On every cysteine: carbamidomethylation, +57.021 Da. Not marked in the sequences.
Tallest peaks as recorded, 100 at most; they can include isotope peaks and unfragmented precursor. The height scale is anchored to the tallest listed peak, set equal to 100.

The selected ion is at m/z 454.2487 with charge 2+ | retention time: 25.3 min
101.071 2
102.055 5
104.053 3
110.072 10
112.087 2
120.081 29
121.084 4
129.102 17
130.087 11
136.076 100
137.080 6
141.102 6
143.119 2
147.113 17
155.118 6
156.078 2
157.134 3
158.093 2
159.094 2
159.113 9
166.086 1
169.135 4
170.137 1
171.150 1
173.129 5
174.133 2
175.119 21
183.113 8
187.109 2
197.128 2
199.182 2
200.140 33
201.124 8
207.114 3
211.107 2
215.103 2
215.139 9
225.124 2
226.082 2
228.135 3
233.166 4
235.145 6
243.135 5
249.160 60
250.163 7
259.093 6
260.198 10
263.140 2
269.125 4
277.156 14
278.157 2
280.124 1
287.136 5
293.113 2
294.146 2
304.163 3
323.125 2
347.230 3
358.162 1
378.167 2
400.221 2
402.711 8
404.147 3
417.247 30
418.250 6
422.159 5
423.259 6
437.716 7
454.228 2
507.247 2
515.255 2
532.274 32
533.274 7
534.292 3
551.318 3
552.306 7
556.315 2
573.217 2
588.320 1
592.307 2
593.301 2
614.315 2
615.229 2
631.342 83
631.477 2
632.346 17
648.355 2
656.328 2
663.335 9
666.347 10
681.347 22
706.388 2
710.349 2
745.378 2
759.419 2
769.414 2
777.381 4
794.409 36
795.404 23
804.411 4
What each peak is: 175.119 y1 | 304.163 y2 | 417.247 y3 | 532.274 y4 | 631.342 y5 | 794.409 y6 | 277.156 b2 | 158.093 y1-NH3 | 287.136 y2-NH3 | 400.221 y3-NH3 | 614.315 y5-NH3 | 777.381 y6-NH3 | 249.160 a2 | 187.109 int VD-CO | 215.103 int VD | 235.145 int YV-CO | 263.140 int YV | 378.167 int YVD | 102.055 immonium E | 112.087 immonium R-NH3 | 136.076 immonium Y | 137.080 immonium Y iso1 | 250.163 a2 iso1 | 278.157 b2 iso1 | 418.250 y3 iso1 | 533.274 y4 iso1 | 632.346 y5 iso1
Proposed peptides:
- LYVDIER (confidence 0.99)
Cleavages seen: 6 of 6
Looks chimeric with: IEDGFSLK [z=2] - 147.113 y1 | 243.135 b2 | 260.198 y2 | 347.230 y3 | 358.162 b3 | 551.318 y5 | 666.347 y6

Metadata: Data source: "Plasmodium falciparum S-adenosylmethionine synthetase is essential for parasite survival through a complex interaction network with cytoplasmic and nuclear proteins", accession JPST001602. The sample: organism: Plasmodium falciparum; strain: NF54; extract: streptavidin pull-down of biotinylated proteins; method: nanoLC-MS/MS Orbitrap Exploris 480 DDA positive mode. Peptides were generated by digestion with trypsin. Fragmentation: HCD.